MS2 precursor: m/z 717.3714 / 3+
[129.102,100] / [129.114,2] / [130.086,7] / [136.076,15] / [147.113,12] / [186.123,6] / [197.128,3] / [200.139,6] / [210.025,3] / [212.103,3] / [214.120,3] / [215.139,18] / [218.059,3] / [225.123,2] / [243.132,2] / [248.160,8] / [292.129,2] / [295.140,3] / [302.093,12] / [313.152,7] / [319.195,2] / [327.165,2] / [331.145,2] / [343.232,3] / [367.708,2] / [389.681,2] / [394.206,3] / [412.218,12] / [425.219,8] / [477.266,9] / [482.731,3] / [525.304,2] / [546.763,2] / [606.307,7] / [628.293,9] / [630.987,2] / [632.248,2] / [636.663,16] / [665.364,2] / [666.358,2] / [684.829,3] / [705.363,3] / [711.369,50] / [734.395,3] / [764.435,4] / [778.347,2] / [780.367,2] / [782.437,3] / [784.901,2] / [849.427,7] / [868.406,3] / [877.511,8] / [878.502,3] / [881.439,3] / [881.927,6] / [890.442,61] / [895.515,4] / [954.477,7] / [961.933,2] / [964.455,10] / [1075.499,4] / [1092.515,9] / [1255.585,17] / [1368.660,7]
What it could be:
  EIKPNTVIYQDDKETGATK 99%
Modifications: none; Monoisotopic mass: 2149.0903 Da; Precursor error: +1.0 ppm; Taxon: Liquorilactobacillus hordei; Observed mass: 2149.092 Da
Matched peaks: [(147.113, "y1"), (248.160, "y2"), (319.195, "y3"), (477.266, "y5"), (606.307, "y6"), (734.395, "y7"), (367.708, "y7^2"), (849.427, "y8"), (425.219, "y8^2"), (964.455, "y9"), (482.731, "y9^2"), (1092.515, "y10"), (546.763, "y10^2"), (1255.585, "y11"), (628.293, "y11^2"), (1368.660, "y12"), (684.829, "y12^2"), (784.901, "y14^2"), (890.442, "y16^2"), (954.477, "y17^2"), (636.663, "y17^3"), (243.132, "b2"), (782.437, "b7"), (895.515, "b8"), (129.102, "y1-H2O"), (130.086, "y1-NH3"), (295.140, "y6-NH3^2"), (1075.499, "y10-NH3"), (881.439, "y16-H2O^2"), (881.927, "y16-NH3^2"), (225.123, "b2-H2O"), (665.364, "b6-H2O"), (666.358, "b6-NH3"), (764.435, "b7-H2O"), (877.511, "b8-H2O"), (878.502, "b8-NH3"), (215.139, "a2"), (343.232, "a3"), (711.369, "prec-H2O^3"), (212.103, "PN internal"), (292.129, "YQ internal"), (313.152, "PNT internal"), (412.218, "PNTV internal"), (525.304, "PNTVI internal"), (136.076, "imm Y")]

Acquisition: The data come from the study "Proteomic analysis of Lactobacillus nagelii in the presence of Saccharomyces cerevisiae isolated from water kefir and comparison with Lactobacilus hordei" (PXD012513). Conditions of this sample: organism: Liquorilactobacillus hordei; strain: TMW 1.1822; material: whole culture cells; treatment: none (single culture); time: 10 hour; medium: water kefir medium. The proteins were cleaved with trypsin. Spectra were recorded on Q Exactive HF using HCD fragmentation.